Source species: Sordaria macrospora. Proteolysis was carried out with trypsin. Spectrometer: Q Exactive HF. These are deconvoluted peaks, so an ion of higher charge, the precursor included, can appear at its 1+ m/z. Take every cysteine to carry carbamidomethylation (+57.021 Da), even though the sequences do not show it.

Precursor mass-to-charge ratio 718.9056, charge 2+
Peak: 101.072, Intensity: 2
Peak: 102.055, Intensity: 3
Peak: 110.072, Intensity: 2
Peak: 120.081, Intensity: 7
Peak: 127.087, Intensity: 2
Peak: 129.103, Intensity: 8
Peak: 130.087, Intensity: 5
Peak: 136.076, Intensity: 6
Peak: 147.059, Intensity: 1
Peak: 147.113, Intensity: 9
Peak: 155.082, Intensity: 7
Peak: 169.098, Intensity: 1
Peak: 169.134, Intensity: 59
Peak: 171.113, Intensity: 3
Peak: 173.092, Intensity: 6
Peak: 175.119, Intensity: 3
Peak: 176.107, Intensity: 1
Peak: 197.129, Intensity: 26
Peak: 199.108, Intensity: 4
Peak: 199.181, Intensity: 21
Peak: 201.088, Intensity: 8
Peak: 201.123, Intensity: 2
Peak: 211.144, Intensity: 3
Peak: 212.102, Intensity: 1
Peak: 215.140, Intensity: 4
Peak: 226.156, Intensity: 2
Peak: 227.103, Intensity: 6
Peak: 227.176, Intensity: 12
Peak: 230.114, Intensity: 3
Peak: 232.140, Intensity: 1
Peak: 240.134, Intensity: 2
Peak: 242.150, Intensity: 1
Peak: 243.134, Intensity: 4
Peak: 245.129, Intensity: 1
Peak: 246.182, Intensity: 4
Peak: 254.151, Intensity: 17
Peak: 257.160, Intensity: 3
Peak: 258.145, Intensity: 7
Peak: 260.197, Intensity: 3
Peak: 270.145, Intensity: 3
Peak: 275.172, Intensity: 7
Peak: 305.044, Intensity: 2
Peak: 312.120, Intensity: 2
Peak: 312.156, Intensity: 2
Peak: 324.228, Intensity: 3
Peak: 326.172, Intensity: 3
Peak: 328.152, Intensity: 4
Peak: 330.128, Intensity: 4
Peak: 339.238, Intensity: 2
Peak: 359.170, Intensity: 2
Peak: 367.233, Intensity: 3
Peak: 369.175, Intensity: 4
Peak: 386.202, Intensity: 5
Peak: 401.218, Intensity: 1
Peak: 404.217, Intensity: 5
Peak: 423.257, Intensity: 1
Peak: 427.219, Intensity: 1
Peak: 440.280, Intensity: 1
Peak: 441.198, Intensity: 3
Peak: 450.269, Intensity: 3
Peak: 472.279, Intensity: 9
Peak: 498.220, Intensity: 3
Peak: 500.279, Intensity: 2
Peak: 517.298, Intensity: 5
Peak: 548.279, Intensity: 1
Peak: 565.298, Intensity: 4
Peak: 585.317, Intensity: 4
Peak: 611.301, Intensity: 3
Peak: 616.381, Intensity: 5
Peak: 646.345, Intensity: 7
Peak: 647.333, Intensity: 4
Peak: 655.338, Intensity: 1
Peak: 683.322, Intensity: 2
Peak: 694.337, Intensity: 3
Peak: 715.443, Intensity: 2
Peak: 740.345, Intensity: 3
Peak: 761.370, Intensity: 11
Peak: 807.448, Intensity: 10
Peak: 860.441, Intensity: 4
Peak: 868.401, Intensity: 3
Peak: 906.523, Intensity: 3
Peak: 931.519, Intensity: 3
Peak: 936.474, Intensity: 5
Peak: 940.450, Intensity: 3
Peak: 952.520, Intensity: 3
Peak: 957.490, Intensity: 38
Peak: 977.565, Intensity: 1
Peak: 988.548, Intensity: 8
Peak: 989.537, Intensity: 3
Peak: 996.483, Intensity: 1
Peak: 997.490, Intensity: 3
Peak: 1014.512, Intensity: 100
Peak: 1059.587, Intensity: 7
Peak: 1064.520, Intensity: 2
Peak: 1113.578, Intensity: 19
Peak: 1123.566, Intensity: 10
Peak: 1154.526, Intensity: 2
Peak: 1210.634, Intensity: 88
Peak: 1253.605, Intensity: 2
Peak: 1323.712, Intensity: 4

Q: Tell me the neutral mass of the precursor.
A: 1435.797 Da, from (m/z − 1.00728) × 2.

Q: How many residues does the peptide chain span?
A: 13 residues long.

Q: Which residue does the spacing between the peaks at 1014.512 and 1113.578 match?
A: gap=99.066; residue=valine (V); residue mass=99.068

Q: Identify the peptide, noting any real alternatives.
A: ILPVGPVDEIEQK
Confidence in the match: confident, 99%

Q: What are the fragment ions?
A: imm Q = 101.072, imm E = 102.055, internal GP-CO = 127.087, y1-H2O = 129.103, y1-NH3 = 130.087, y1 = 147.113, internal GP = 155.082, internal PV-CO = 169.134, internal PV = 197.129, a2 = 199.181, internal LP = 211.144, internal EI-CO = 215.140, b2 = 227.176, internal EI = 243.134, internal PVG = 254.151, y2-H2O = 257.160, y2-NH3 = 258.145, y2 = 275.172, internal PVD = 312.156, b3 = 324.228, internal LPVG = 367.233, internal GPVD = 369.175, y3-H2O = 386.202, y3 = 404.217, internal PVDE = 441.198, internal PVGPV = 450.269, y4 = 517.298, internal PVGPVD = 565.298, y5 = 646.345, internal PVDEIE = 683.322, y6 = 761.370, y7 = 860.441, y8 = 957.490, y9-NH3 = 997.490, y9 = 1014.512, y10 = 1113.578, y11 = 1210.634, y12 = 1323.712